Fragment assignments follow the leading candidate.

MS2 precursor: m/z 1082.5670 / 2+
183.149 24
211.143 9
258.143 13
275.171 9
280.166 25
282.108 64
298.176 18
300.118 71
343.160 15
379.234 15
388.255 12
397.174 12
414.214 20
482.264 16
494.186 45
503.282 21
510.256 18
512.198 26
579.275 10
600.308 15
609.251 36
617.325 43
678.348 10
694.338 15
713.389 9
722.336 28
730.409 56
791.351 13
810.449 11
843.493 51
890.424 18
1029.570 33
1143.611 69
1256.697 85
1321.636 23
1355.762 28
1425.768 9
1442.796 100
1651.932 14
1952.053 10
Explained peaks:
ion	m/z
y12	1442.796
y10	1256.697
int. PSD	300.118
y9	1143.611
int. PSD-H2O	282.108
y6	730.409
y7	843.493
b5-H2O	494.186
y5	617.325
b6	609.251
y8	1029.570
b7	722.336
y11	1355.762
b5	512.198
int. PIS-H2O	280.166
int. PI-CO	183.149
b12	1321.636
y4	503.282
int. LNW	414.214
b9-H2O	890.424
int. PIS	298.176
int. PSDPI	510.256
a7	694.338
int. LND	343.160
b8-H2O	791.351
y2-NH3	258.143
b4	397.174
y3	388.255
y17	1952.053
y6-NH3	713.389
y12-NH3	1425.768
int. PI	211.143
y2	275.171
Rank 1: [-17.0265]-QTPSDPISVLNWLLNDLQK - near certain, 99%
Modifications: cyclisation to pyroglutamate on the N-terminus
Calculated mass: 2163.1212 Da
Precursor error: -0.8 ppm
Intensity explained: 92%
Bonds covered: 15 of 18
Protein match: A-kinase anchoring protein 4 (AKAP4, A0A286ZWH7)
Observed mass: 2163.119 Da
Residues whose order the peaks leave open: Q1-T2, P3-S4, Q18-K19

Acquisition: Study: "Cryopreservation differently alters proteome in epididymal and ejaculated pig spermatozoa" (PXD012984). The biological material was derived from Sus scrofa domesticus. Sample conditions: material: spermatozoa. Enzyme: trypsin. The data come from TripleTOF 5600.